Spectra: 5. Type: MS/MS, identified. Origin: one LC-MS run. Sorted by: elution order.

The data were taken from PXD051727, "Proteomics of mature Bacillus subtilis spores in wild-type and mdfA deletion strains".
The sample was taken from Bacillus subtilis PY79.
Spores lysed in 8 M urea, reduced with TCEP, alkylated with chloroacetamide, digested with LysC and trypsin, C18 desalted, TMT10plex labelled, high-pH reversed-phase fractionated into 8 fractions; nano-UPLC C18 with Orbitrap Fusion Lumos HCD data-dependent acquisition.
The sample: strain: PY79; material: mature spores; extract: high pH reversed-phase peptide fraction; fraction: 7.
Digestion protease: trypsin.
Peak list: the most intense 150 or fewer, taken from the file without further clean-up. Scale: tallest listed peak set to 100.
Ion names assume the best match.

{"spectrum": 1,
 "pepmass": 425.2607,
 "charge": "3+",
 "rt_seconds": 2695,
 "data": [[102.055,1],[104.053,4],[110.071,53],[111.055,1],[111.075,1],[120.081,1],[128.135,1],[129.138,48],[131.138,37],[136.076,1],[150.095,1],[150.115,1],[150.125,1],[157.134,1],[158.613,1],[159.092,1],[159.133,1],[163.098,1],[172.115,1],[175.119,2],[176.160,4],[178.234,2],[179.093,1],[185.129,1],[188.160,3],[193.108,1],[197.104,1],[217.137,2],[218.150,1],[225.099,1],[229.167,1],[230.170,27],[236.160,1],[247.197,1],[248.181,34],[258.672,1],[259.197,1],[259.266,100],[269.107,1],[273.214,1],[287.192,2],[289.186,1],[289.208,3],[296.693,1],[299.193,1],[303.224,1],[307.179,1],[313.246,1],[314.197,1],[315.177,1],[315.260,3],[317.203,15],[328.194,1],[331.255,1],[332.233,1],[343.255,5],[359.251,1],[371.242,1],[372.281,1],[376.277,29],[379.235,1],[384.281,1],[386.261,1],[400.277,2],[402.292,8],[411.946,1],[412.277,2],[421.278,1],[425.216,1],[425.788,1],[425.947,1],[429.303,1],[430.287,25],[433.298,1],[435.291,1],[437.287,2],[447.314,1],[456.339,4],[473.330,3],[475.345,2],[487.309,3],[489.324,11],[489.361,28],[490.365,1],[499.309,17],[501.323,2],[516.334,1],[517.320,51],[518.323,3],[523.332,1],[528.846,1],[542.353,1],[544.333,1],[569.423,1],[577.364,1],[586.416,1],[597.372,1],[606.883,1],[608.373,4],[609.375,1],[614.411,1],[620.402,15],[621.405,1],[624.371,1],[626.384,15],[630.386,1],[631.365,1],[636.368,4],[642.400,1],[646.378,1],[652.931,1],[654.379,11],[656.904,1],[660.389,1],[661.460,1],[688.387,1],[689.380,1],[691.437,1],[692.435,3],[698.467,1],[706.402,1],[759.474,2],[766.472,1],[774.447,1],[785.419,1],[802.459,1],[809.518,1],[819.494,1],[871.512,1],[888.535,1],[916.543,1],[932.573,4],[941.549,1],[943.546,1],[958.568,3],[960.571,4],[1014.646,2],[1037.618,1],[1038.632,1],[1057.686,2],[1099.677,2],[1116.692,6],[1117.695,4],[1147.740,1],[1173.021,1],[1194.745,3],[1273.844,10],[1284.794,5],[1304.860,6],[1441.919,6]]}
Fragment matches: {"376.28": "y1", "489.36": "y2", "620.40": "y3", "379.24": "y4++", "317.20": "b1", "430.29": "b2", "517.32": "b3", "654.38": "b4", "785.42": "b5", "359.25": "y1-NH3", "412.28": "b2-H2O", "499.31": "b3-H2O", "636.37": "b4-H2O", "289.21": "a1", "402.29": "a2", "489.32": "a3", "626.38": "a4", "197.10": "internal SH-CO", "225.10": "internal SH", "269.11": "internal HM", "104.05": "imm M", "110.07": "imm H", "230.17": "whole tag", "128.14": "reporter ion", "129.14": "reporter ion", "131.14": "reporter ion", "111.08": "imm H 13C", "490.37": "y2 13C", "518.32": "b3 13C", "621.41": "y3 13C"}
Possible sequences: {"[+229.1629]-SLSHMLK[+229.1629]": "firm"}

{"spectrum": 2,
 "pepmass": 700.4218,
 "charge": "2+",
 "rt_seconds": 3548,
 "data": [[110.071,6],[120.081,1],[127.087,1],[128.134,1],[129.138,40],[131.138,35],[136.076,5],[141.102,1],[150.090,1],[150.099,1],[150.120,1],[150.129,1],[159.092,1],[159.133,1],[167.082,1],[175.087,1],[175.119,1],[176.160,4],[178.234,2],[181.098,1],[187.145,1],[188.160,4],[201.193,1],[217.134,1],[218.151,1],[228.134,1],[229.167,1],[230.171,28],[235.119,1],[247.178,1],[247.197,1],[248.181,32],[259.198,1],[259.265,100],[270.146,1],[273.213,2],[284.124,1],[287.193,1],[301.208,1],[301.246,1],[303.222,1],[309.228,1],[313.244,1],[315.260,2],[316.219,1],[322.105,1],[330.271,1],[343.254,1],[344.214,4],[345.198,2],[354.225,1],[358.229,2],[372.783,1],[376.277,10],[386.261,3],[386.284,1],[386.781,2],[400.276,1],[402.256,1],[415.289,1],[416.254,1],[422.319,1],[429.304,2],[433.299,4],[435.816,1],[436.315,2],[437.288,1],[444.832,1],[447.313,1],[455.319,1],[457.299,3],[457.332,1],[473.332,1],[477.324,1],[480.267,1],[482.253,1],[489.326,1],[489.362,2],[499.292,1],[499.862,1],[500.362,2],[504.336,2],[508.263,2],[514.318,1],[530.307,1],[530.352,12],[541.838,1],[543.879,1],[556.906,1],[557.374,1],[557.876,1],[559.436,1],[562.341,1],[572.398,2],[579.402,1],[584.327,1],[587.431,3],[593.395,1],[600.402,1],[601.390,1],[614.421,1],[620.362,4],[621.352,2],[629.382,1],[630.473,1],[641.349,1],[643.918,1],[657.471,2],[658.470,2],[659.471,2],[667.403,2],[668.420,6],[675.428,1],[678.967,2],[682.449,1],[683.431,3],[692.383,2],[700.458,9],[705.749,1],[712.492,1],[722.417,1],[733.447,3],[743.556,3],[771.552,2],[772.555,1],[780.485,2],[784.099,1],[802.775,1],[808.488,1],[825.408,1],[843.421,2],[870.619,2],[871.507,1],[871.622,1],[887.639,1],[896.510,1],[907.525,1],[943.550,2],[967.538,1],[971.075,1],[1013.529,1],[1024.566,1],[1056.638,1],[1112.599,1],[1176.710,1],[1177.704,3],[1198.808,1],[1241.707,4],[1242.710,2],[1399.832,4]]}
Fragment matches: {"376.28": "y1", "433.30": "y2", "504.34": "y3", "667.40": "y4", "780.49": "y5", "943.55": "y6", "1056.64": "y7", "344.21": "b1", "457.30": "b2", "620.36": "b3", "733.45": "b4", "896.51": "b5", "1024.57": "b7", "415.29": "y2-H2O", "316.22": "a1", "429.30": "a2", "1399.83": "precursor", "136.08": "imm Y", "230.17": "whole tag", "128.13": "reporter ion", "129.14": "reporter ion", "131.14": "reporter ion"}
Possible sequences: {"[+229.1629]-NIYLYAGK[+229.1629]": "good"}

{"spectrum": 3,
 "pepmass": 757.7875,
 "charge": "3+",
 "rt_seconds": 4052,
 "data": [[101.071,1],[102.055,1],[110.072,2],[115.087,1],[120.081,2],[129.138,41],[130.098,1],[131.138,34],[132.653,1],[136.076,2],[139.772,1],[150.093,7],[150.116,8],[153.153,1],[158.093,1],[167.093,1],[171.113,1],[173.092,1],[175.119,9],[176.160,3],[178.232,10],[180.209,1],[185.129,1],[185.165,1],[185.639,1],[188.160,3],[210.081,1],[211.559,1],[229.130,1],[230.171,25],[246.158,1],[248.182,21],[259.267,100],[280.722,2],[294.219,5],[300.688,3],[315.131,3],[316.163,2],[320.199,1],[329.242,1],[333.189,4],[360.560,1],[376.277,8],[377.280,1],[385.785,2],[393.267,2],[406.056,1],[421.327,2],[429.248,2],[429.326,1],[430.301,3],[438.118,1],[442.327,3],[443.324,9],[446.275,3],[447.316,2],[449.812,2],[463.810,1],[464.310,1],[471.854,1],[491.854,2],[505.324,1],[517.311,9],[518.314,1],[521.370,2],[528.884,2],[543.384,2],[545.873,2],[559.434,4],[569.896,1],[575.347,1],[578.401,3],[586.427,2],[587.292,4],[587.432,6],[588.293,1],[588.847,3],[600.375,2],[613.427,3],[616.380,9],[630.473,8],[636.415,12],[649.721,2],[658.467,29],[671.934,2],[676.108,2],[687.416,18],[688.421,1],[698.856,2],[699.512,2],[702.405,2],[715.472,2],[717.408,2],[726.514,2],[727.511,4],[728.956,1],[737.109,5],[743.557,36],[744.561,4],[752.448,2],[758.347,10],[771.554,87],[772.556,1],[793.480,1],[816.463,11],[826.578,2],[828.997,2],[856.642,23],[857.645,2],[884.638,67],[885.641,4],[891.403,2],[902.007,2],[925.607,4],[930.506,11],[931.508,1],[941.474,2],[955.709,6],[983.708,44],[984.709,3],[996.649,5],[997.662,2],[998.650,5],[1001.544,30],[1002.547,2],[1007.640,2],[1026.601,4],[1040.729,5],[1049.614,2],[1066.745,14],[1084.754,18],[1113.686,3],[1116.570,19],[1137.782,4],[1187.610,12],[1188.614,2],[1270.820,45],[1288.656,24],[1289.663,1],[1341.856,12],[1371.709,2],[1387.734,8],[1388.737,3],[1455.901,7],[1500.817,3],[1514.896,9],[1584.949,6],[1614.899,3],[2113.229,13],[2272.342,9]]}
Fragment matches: {"175.12": "y1", "246.16": "y2", "333.19": "y3", "446.28": "y4", "517.31": "y5", "616.38": "y6", "687.42": "y7", "816.46": "y8", "930.51": "y9", "1001.54": "y10", "1116.57": "y11", "1187.61": "y12", "1288.66": "y13", "1387.73": "y14", "1500.82": "y15", "587.43": "b1", "294.22": "b1++", "658.47": "b2", "771.55": "b3", "884.64": "b4", "983.71": "b5", "1084.75": "b6", "578.40": "b7++", "1270.82": "b8", "1341.86": "b9", "1455.90": "b10", "1584.95": "b11", "158.09": "y1-NH3", "229.13": "y2-NH3", "316.16": "y3-NH3", "429.25": "y4-NH3", "1066.75": "b6-H2O", "1137.78": "b7-H2O", "559.43": "a1", "630.47": "a2", "743.56": "a3", "856.64": "a4", "955.71": "a5", "171.11": "internal AV", "173.09": "internal TA", "185.13": "internal AL", "315.13": "internal ANE", "102.06": "imm E", "230.17": "whole tag", "129.14": "reporter ion", "131.14": "reporter ion", "518.31": "y5 13C", "688.42": "y7 13C", "744.56": "a3 13C", "772.56": "b3 13C", "857.65": "a4 13C", "885.64": "b4 13C", "931.51": "y9 13C", "984.71": "b5 13C", "1002.55": "y10 13C", "1188.61": "y12 13C", "1289.66": "y13 13C", "1388.74": "y14 13C"}
Possible sequences: {"[+229.1629]-K[+229.1629]ALIVTADANEAVALSAR": "firm"}

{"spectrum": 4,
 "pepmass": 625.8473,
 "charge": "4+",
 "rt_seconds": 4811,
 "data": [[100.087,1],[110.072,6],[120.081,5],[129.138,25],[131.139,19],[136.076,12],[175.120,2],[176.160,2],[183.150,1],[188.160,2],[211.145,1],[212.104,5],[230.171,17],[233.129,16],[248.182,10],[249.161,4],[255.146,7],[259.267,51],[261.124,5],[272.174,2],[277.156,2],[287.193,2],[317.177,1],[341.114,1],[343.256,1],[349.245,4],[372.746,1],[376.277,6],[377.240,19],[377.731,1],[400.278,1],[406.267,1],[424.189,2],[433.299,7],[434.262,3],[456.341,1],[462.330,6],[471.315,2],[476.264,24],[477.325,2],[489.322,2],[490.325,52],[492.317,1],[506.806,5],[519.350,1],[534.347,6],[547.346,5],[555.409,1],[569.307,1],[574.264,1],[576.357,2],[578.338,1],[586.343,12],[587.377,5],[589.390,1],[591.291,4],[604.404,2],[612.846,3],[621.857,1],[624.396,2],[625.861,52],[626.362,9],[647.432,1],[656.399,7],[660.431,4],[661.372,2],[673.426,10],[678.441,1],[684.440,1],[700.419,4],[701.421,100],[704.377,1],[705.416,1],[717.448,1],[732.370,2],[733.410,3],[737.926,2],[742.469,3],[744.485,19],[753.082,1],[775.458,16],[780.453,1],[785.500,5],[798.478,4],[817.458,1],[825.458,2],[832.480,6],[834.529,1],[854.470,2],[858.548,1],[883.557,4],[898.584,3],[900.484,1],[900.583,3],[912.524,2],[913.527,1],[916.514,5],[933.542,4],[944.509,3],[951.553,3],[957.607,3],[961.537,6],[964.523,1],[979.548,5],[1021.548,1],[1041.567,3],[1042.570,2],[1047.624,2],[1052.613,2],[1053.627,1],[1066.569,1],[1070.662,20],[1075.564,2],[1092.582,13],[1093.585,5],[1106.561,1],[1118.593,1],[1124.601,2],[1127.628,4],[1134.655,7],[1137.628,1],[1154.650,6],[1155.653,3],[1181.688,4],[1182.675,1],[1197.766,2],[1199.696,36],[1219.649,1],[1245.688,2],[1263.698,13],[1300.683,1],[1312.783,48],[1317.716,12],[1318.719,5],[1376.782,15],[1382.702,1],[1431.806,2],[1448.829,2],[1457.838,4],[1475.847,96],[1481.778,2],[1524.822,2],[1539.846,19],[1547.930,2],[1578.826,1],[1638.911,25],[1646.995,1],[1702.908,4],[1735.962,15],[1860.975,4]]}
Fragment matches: {"376.28": "y1", "433.30": "y2", "534.35": "y3", "647.43": "y4", "744.49": "y5", "372.75": "y5++", "900.58": "y6", "1047.62": "y7", "1134.66": "y8", "1263.70": "y9", "1376.78": "y10", "1539.85": "y11", "1702.91": "y12", "900.48": "y13++", "377.24": "b1", "490.33": "b2", "587.38": "b3", "701.42": "b4", "798.48": "b5", "961.54": "b6", "1124.60": "b7", "883.56": "y6-NH3", "1070.66": "y8-CH4SO", "1199.70": "y9-CH4SO", "1245.69": "y9-H2O", "1312.78": "y10-CH4SO", "1475.85": "y11-CH4SO", "1638.91": "y12-CH4SO", "1735.96": "y13-CH4SO", "944.51": "b6-NH3", "349.25": "a1", "462.33": "a2", "673.43": "a4", "933.54": "a6", "424.19": "internal PYY", "120.08": "imm F", "136.08": "imm Y", "230.17": "whole tag", "129.14": "reporter ion", "131.14": "reporter ion"}
Possible sequences: {"[+229.1629]-FLPNPYYIESM[+15.9949]RPLTGK[+229.1629]": "firm"}

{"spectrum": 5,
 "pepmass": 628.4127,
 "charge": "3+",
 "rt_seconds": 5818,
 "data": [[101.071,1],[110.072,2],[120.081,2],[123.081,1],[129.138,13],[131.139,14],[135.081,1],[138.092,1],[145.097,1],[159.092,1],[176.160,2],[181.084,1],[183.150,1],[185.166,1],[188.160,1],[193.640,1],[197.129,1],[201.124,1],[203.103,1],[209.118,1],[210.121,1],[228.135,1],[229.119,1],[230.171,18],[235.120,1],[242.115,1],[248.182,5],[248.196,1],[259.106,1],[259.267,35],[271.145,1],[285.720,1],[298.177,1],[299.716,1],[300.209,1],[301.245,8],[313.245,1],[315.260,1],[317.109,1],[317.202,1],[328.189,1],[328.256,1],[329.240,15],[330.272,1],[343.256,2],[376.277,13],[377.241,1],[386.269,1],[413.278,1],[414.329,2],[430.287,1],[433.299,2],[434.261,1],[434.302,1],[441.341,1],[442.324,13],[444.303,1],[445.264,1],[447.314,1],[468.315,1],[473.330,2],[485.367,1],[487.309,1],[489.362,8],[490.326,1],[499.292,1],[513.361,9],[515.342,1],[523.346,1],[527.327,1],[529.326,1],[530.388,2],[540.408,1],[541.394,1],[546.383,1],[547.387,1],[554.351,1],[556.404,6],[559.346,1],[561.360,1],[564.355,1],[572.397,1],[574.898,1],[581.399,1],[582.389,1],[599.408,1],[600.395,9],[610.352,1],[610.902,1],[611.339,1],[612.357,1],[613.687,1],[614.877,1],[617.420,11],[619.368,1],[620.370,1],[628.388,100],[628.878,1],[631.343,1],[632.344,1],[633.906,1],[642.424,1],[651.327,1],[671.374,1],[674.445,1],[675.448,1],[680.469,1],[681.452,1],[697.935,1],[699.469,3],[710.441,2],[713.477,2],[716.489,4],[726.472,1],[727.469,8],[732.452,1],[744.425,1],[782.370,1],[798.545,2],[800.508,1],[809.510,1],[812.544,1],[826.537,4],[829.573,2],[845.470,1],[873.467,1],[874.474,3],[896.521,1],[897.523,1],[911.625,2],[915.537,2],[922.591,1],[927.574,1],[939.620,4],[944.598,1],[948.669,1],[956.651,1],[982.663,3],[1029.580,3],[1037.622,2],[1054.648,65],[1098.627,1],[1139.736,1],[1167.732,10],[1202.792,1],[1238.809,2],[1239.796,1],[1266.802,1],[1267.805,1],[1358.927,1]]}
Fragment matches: {"376.28": "y1", "489.36": "y2", "617.42": "y3", "716.49": "y4", "829.57": "y5", "944.60": "y6", "386.27": "b1", "193.64": "b1++", "299.72": "b3++", "727.47": "b4", "826.54": "b5", "939.62": "b6", "1054.65": "b7", "1167.73": "b8", "1266.80": "b9", "633.91": "b9++", "697.94": "b10++", "599.41": "y3-H2O", "600.40": "y3-NH3", "699.47": "y4-NH3", "812.54": "y5-NH3", "927.57": "y6-NH3", "1139.74": "y8-NH3", "468.32": "b2-NH3", "581.40": "b3-NH3", "710.44": "b4-NH3", "809.51": "b5-NH3", "922.59": "b6-NH3", "1037.62": "b7-NH3", "798.55": "a5", "911.63": "a6", "1238.81": "a9", "201.12": "internal EV-CO", "228.14": "internal VQ", "229.12": "internal EV", "328.19": "internal VLD", "101.07": "imm Q", "230.17": "whole tag", "129.14": "reporter ion", "131.14": "reporter ion", "1267.81": "b9 13C"}
Possible sequences: {"[+229.1629]-RVLEVLDLVQLK[+229.1629]": "good"}